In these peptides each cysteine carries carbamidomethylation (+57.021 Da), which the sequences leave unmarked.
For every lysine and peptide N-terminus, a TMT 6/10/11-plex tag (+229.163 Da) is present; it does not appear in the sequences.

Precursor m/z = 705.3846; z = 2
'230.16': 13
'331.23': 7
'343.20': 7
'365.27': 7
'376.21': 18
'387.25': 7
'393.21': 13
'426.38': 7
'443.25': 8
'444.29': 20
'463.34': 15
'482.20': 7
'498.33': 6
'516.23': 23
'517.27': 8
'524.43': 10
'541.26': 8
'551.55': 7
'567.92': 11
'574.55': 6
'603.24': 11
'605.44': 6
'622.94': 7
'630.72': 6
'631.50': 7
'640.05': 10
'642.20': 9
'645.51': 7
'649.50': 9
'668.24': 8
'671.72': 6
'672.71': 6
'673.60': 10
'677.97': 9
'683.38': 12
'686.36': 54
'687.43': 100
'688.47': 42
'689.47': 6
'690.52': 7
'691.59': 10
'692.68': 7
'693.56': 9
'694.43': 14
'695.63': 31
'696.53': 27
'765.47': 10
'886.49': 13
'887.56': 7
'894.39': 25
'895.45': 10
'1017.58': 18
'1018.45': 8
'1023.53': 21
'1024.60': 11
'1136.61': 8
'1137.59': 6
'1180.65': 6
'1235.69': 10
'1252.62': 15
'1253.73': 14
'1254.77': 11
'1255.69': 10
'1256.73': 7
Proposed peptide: YMGLAEELVR [99%]
Modified residues: only the fixed ones
Chemical formula: C60[13C]4H105N14[15N]O18S
Bonds covered: 8 of 9
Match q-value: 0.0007
Protein match: Pyruvate carboxylase, mitochondrial (PC, P11498)
Taxon: Homo sapiens
Peak labels: 387.25 (y3), 516.23 (y4), 645.51 (y5), 886.49 (y8), 1017.58 (y9), 393.21 (b1), 524.43 (b2), 694.43 (b4), 765.47 (b5), 894.39 (b6), 1023.53 (b7), 1136.61 (b8), 1235.69 (b9), 498.33 (y4-H2O), 365.27 (a1), 517.27 (y4 M+1), 887.56 (y8 M+1), 895.45 (b6 M+1), 1018.45 (y9 M+1), 1024.60 (b7 M+1), 1137.59 (b8 M+1)

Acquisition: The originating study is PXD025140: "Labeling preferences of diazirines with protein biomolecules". Source species: Homo sapiens. Recorded for this sample: strain: SK-N-SH; material: cells; extract: streptavidin enrichment of probe-labelled proteins, tryptic peptides; fraction: fraction 3. The peptides result from digestion with trypsin. Instrument: Orbitrap Fusion (fragmentation by CID). Fragment masses are of low resolution, good to about 0.5 m/z.